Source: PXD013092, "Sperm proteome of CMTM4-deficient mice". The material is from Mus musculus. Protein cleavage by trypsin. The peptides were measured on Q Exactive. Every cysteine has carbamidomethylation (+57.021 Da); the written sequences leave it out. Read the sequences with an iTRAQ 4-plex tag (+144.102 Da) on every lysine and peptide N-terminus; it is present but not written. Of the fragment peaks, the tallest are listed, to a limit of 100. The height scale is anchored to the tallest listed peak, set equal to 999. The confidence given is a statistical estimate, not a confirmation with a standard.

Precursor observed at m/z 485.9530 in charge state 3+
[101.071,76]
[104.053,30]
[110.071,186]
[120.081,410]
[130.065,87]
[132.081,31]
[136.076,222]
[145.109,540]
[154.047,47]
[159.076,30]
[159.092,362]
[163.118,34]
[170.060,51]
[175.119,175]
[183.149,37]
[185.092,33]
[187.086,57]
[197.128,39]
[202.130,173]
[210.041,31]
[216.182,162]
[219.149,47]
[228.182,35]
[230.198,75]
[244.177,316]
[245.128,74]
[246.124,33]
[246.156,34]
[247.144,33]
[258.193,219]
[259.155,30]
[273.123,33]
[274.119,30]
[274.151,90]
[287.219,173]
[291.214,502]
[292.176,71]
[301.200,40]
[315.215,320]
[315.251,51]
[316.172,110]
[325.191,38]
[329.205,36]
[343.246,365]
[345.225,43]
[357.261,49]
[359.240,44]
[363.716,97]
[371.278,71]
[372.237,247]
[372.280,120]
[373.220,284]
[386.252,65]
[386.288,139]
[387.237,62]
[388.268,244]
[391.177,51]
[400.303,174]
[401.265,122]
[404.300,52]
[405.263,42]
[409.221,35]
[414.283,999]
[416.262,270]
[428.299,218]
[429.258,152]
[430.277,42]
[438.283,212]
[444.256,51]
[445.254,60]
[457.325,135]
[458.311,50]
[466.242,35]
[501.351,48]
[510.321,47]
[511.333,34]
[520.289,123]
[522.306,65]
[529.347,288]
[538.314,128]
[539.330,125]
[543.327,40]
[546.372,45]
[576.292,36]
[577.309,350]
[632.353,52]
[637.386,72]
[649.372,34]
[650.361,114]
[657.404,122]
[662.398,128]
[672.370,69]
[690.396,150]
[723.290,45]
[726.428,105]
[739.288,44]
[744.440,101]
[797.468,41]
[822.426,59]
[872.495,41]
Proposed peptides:
1) FLDGLVQTFK: confident
Mods: only the fixed ones | Calculated mass: 1454.8377 Da | Share of listed intensity explained: 24% | Protein match: Tyrosine-protein phosphatase non-receptor type 3 (Ptpn3, A2ALK8) | Protein's organism: Mus musculus | Measured neutral mass: 1454.837 Da | Residues the ladder does not order: V6-Q7
Peak labels: 101.071 is Imm-Q | 120.081 is Imm-F | 145.109 is cleaved tag | 291.214 is y1 | 292.176 is b1 | 325.191 is y4-H2O++ | 405.263 is b2 | 438.283 is y2 | 520.289 is b3 | 522.306 is y3-NH3 | 539.330 is y3 | 577.309 is b4 | 649.372 is y4-H2O | 650.361 is y4-NH3 | 662.398 is a5 | 690.396 is b5